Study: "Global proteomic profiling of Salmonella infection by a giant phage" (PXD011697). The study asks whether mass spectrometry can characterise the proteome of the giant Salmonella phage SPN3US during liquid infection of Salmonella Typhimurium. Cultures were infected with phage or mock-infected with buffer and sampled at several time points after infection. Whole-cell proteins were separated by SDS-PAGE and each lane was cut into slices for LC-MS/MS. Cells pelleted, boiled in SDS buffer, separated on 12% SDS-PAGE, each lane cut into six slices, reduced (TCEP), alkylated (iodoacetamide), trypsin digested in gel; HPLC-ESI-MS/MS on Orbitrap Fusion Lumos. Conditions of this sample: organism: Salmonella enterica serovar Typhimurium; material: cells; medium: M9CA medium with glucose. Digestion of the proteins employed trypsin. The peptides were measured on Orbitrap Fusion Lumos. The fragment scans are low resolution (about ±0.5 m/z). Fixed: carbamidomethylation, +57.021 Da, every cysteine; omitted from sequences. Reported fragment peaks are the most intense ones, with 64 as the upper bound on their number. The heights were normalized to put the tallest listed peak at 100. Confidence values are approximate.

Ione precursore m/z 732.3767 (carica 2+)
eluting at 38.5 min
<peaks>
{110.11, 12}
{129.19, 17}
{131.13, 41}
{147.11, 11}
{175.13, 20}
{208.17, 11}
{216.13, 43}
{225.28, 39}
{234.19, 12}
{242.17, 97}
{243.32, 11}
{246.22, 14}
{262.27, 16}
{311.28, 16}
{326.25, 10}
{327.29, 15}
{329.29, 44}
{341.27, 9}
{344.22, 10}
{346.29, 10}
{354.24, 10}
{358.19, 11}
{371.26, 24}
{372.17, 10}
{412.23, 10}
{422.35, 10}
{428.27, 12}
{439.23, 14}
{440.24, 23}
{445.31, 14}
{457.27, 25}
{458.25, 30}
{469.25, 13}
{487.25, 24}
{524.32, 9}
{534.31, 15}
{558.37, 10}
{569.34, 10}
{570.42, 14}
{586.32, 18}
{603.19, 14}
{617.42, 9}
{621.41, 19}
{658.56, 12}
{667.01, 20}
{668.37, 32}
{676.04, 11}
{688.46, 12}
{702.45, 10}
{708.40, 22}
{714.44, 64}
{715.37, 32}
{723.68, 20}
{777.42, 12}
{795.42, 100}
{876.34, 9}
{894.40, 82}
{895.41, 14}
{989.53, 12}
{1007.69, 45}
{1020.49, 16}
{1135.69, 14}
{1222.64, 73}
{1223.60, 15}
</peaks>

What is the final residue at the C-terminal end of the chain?
K (lysine).

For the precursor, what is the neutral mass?
First m/z − 1.00728, then × 2: 1462.739 Da.

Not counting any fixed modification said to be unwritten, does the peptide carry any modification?
Negative.

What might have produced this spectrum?
IQSQLVSSYSHSK, 0.99

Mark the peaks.
147.11 = y1+ | 234.19 = y2+ | 371.26 = y3+ | 458.25 = y4+ | 621.41 = y5+ | 708.40 = y6+ | 795.42 = y7+ | 894.40 = y8+ | 1007.69 = y9+ | 1135.69 = y10+ | 1222.64 = y11+ | 676.04 = y12++ | 242.17 = b2+ | 329.29 = b3+ | 457.27 = b4+ | 570.42 = b5+ | 129.19 = y1-H2O+ | 216.13 = y2-H2O+ | 354.24 = y3-NH3+ | 777.42 = y7-H2O+ | 311.28 = b3-H2O+ | 439.23 = b4-H2O+ | 440.24 = b4-NH3+ or y4-H2O+ | 989.53 = b9-NH3+ or y9-H2O+ | 723.68 = p-H2O++ | 110.11 = H immonium | 895.41 = y8+ M+1 | 1223.60 = y11+ M+1

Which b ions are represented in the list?
b2, b3, b4 and b5.

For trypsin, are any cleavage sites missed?
Missed cleavages: none.

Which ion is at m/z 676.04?
Assignment for m/z 676.04: y12++, i.e. the last 12 residues (QSQLVSSYSHSK), charge 2+.